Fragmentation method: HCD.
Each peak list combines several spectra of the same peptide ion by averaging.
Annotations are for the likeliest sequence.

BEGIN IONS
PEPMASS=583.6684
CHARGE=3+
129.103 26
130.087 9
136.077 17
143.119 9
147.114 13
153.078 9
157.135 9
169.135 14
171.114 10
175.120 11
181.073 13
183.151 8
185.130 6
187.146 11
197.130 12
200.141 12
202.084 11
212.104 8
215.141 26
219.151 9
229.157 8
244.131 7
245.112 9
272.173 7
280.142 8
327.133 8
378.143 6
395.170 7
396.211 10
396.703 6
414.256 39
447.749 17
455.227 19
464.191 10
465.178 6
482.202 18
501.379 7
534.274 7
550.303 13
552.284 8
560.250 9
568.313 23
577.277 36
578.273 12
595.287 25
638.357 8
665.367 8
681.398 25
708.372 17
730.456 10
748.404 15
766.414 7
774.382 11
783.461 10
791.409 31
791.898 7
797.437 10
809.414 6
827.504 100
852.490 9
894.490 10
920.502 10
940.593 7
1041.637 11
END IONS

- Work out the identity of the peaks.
  y_1 +K 147.11
y_3++ +LL 187.15
y_4 +K 501.38
y_6 +ND 730.46
y_7 +P 827.50
y_7++ 414.26
y_8 +I 940.59
y_9 +T 1041.64
b_1 +(carb)-H 181.07
b_2 +V 280.14
b_3 +D 395.17
b_4 +S 482.20
b_5 +L 595.29
b_6 +I 708.37
b_7 +T 809.41
y_1-H2O 129.10
y_1-NH3 130.09
b_4-H2O 464.19
b_5-H2O 577.28
b_7-H2O 791.41
b_7-H2O++ 396.21
a_1 153.08
int(IT-H2O) 197.13
int(PN) 212.10
int(IT) 215.14
int(DK) 244.13
int(PND) 327.13
int(PNDK) 455.23
int(PNDKL) 568.31
int(PNDKLL) 681.40
b_5-H2O iso1 578.27

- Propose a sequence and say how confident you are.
  (carb)-HVDSLITIPNDKLLK
Estimated probability: 99%

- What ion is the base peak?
  Peak at m/z 827.504, assigned y_7: the last 7 residues (PNDKLLK), charge 1+.

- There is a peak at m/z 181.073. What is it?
  The signal at m/z 181.073 corresponds to b_1, namely the first residue (H), charge 1+.